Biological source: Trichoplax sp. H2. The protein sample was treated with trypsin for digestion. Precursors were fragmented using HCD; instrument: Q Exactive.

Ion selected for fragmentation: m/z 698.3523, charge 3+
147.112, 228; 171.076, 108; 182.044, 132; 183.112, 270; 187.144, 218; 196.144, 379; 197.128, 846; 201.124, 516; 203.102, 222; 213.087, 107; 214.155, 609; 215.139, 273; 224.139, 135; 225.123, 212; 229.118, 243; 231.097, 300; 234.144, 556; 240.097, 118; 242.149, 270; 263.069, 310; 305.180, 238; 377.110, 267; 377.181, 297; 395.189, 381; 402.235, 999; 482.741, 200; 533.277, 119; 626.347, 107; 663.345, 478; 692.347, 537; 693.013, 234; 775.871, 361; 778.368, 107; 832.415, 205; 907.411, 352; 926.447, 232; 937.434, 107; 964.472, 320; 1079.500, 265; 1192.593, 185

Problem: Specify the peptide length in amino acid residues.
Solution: The peptide is 19 residues long.

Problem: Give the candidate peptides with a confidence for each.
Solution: QLSTLTEQLDSSEKMPASK
Match confidence: 99%
Also possible: nothing close

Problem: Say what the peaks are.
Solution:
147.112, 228 y1; 171.076, 108 unassigned; 182.044, 132 unassigned; 183.112, 270 int LS-H2O; 187.144, 218 int TL-CO; 196.144, 379 unassigned; 197.128, 846 int TL-H2O; 201.124, 516 int LS; 203.102, 222 int TE-CO; 213.087, 107 int TE-H2O; 214.155, 609 a2; 215.139, 273 int TL; 224.139, 135 b2-H2O; 225.123, 212 b2-NH3; 229.118, 243 int LD; 231.097, 300 int TE; 234.144, 556 y2; 240.097, 118 unassigned; 242.149, 270 b2; 263.069, 310 unassigned; 305.180, 238 y3; 377.110, 267 unassigned; 377.181, 297 unassigned; 395.189, 381 unassigned; 402.235, 999 y4; 482.741, 200 y9++; 533.277, 119 y5; 626.347, 107 b6-H2O; 663.345, 478 unassigned; 692.347, 537 p-H2O+++; 693.013, 234 unassigned; 775.871, 361 y14++; 778.368, 107 unassigned; 832.415, 205 y15++; 907.411, 352 unassigned; 926.447, 232 y17++; 937.434, 107 unassigned; 964.472, 320 y9; 1079.500, 265 y10; 1192.593, 185 y11

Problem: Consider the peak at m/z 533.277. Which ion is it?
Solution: That's y5 at m/z 533.277, in other words the last 5 residues (MPASK), charge 1+.

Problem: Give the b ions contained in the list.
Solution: b2.

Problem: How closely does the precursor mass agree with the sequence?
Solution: The calculated m/z comes out at 698.3525, for an error of -0.3 ppm.

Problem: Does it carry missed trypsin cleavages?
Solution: The number of missed sites is 1: after K14.